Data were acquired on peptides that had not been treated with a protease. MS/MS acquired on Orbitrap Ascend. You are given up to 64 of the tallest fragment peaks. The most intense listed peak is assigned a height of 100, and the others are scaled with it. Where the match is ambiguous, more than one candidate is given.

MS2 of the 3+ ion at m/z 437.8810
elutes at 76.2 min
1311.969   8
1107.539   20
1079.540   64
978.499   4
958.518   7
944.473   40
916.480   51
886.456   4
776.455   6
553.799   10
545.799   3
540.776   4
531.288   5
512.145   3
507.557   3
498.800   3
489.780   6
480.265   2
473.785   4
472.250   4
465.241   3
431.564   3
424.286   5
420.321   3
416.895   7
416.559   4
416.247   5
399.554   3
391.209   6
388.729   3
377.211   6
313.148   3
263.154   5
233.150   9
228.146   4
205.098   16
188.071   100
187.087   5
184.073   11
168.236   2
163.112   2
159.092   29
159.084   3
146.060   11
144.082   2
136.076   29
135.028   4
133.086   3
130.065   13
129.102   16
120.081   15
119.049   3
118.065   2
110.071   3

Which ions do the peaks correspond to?
205.098 [y1]; 228.146 [b2]; 391.209 [b6^2+]; 944.473 [b7]; 1107.539 [b8]; 187.087 [y1-18]; 916.480 [a7]; 1079.540 [a8]; 136.076 [immonium Y]; 159.092 [immonium W]

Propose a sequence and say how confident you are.
#1 RAARYYYYW 0.99